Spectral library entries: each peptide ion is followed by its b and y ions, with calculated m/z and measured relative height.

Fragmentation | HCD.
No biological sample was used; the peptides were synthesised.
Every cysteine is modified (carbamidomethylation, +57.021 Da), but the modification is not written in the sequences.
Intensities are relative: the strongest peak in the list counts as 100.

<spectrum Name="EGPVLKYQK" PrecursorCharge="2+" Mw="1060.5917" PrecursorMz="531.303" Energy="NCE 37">
<mass>147.11 187.07 275.17 284.12 340.21 383.19 389.74 438.23 466.78 496.28 566.33 679.41 778.48 787.43 875.53 915.49 932.56</mass>
<intensity>37 9 23 7 3 4 3 48 24 4 55 100 39 6 12 3 4</intensity>
<assignment>"y1" "b2" "y2" "b3" "y5^2" "b4" "y6^2" "y3" "y8^2" "b5" "y4" "y5" "y6" "b7" "y7" "b8" "y8"</assignment>
</spectrum>

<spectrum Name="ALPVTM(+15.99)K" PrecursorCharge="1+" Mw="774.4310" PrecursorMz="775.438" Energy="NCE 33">
<mass>147.11 185.13 282.18 294.15 381.25 395.20 482.30 494.26 591.32 629.33 704.40</mass>
<intensity>6 5 18 23 5 58 8 5 100 1 4</intensity>
<assignment>"y1" "b2" "b3" "y2" "b4" "y3" "b5" "y4" "y5" "b6" "y6"</assignment>
</spectrum>

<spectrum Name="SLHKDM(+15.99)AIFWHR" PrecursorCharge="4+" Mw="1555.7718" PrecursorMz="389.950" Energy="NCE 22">
<mass>156.59 175.12 201.12 249.63 312.18 323.17 400.19 407.21 452.89 456.73 490.59 498.26 530.27 610.31 645.33 758.41</mass>
<intensity>4 7 9 2 22 7 2 9 100 7 4 18 4 2 27 2</intensity>
<assignment>"y2^2" "y1" "b2" "y3^2" "y2" "y4^2" "b7^2" "y9^3" "y10^3" "b8^2" "y11^3" "y3" "b9^2" "y9^2" "y4" "y5"</assignment>
</spectrum>

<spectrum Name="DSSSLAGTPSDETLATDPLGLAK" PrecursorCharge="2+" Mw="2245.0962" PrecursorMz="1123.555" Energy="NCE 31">
<mass>147.11 203.07 218.15 290.10 331.23 377.13 388.26 490.21 501.34 561.25 598.39 618.27 713.42 719.32 764.40 814.47 814.92 816.37 885.50 998.59 1099.64 1228.68 1343.71 1430.74 1527.79 1628.84 1685.86 1756.90</mass>
<intensity>3 6 7 1 2 6 11 7 2 7 100 3 14 7 8 15 2 1 22 10 10 7 5 6 76 5 17 7</intensity>
<assignment>"y1" "b2" "y2" "b3" "y3" "b4" "y4" "b5" "y5" "b6" "y6" "b7" "y7" "b8" "y15^2" "y8" "y16^2" "b9" "y9" "y10" "y11" "y12" "y13" "y14" "y15" "y16" "y17" "y18"</assignment>
</spectrum>

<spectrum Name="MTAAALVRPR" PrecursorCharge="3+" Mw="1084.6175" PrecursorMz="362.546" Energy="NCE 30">
<mass>175.12 233.10 264.17 272.17 320.72 356.23 391.75 427.27 428.27 477.80 527.34 640.43 711.46 782.50</mass>
<intensity>9 4 2 9 4 15 38 93 10 100 7 5 7 6</intensity>
<assignment>"y1" "b2" "y4^2" "y2" "y5^2" "y6^2" "y7^2" "y8^2" "y3" "y9^2" "y4" "y5" "y6" "y7"</assignment>
</spectrum>

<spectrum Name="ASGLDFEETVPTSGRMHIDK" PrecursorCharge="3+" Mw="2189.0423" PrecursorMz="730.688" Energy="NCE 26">
<mass>147.11 159.08 216.10 329.18 444.21 571.29 620.83 671.35 735.87 800.39 873.93 931.44 987.98 1016.49 1022.48 1060.01 1141.58</mass>
<intensity>8 10 10 10 10 33 8 18 33 51 51 100 10 31 5 8 18</intensity>
<assignment>"y1" "b2" "b3" "b4" "b5" "y10^2" "y11^2" "y12^2" "y13^2" "y14^2" "y15^2" "y16^2" "y17^2" "y18^2" "b19^2" "y19^2" "y10"</assignment>
</spectrum>